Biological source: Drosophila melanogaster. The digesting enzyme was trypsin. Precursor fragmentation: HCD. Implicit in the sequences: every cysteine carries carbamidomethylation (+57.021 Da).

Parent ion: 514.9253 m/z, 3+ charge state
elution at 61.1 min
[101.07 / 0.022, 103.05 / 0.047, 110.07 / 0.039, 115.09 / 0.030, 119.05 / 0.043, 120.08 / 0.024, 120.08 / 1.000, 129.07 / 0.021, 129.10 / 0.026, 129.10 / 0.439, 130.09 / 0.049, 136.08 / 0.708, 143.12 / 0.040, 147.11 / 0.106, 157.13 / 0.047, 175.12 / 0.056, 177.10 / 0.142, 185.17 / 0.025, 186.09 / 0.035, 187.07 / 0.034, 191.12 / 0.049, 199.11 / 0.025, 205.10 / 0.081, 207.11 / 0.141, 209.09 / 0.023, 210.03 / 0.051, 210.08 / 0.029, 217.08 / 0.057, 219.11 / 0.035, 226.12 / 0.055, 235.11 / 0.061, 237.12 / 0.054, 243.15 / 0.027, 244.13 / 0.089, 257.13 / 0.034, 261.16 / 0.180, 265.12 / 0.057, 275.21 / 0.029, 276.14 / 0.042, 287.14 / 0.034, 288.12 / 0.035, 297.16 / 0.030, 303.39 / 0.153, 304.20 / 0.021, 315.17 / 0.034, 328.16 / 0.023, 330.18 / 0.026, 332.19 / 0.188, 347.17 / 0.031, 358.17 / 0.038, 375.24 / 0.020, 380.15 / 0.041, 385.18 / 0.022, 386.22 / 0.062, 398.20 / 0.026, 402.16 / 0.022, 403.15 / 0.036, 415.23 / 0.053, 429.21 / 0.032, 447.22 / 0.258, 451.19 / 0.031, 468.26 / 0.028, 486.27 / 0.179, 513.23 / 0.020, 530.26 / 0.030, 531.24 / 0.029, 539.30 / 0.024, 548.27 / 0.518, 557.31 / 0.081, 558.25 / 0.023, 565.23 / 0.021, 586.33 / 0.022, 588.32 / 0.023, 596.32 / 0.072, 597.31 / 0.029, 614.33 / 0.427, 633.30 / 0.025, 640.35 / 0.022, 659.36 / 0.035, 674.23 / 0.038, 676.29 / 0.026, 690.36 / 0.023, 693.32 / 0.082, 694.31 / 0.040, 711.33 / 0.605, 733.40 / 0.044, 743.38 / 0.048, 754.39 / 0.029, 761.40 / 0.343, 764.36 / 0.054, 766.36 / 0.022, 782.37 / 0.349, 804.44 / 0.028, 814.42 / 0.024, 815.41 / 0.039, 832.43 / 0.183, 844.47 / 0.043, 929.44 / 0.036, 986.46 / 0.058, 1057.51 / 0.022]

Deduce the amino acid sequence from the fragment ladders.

The uncharged mass of the precursor at m/z 514.9253 (3+) is 1541.754 Da.

Take water plus a proton (19.018) as the start and read the y series from the C-terminus:
y1 147.11: +128.09 = K
y2 261.16: +114.05 = N
y3 332.19: +71.03 = A
y4 447.22: +115.03 = D
y5 548.27: +101.05 = T
y6 711.33: +163.06 = Y
y7 782.37: +71.04 = A
y8 929.44: +147.07 = F
y9 986.46: +57.02 = G
y10 1057.51: +71.05 = A
Gap between the last y ion and the whole peptide (MH+): 485.25 = unidentified residues

b ladder, starting at 1.007 for a proton, read from the N-terminus:
b(n) 415.23: +414.22 = unidentified residues
b(n) 486.27: +71.04 = A
b(n) 557.31: +71.04 = A
b(n) 614.33: +57.02 = G
b(n) 761.40: +147.07 = F
b(n) 832.43: +71.03 = A

What the steps support is [gap 414.22]AAGFAYTDANK; they leave the rest open.

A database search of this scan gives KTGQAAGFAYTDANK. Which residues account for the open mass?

KTGQ weighs 414.223, for the gap of 414.22.
Its calculated mass is 1541.747 Da, and the precursor gives 1541.754.

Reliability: almost certain, 99%
Annotated peaks: 147.11 [y1] | 261.16 [y2] | 332.19 [y3] | 447.22 [y4] | 548.27 [y5] | 711.33 [y6] | 782.37 [y7] | 929.44 [y8] | 986.46 [y9] | 1057.51 [y10] | 415.23 [b4] | 486.27 [b5] | 557.31 [b6] | 614.33 [b7] | 761.40 [b8] | 832.43 [b9] | 129.10 [y1-H2O] | 130.09 [y1-NH3] | 243.15 [y2-H2O] | 244.13 [y2-NH3] | 315.17 [y3-NH3] | 429.21 [y4-H2O] | 530.26 [y5-H2O] | 531.24 [y5-NH3] | 693.32 [y6-H2O] | 694.31 [y6-NH3] | 764.36 [y7-H2O] | 398.20 [b4-NH3] | 468.26 [b5-H2O] | 539.30 [b6-H2O] | 596.32 [b7-H2O] | 597.31 [b7-NH3] | 743.38 [b8-H2O] | 814.42 [b9-H2O] | 815.41 [b9-NH3] | 633.30 [b13-NH3^2] | 586.33 [a7] | 733.40 [a8] | 804.44 [a9] | 129.07 [int AG] | 177.10 [int GF-CO] | 186.09 [int GQ] | 187.07 [int DA] | 191.12 [int FA-CO] | 205.10 [int GF] | 207.11 [int AY-CO] | 217.08 [int TD] | 219.11 [int FA] | 235.11 [int AY] | 237.12 [int YT-CO] | 257.13 [int GQA] | 265.12 [int YT] | 276.14 [int AGF] | 287.14 [int TGQ] | 288.12 [int TDA] | 328.16 [int GQAA] | 347.17 [int AAGF] | 358.17 [int TGQA] | 380.15 [int YTD] | 402.16 [int TDAN] | 451.19 [int AYTD] | 101.07 [immonium Q] | 120.08 [immonium F] | 136.08 [immonium Y]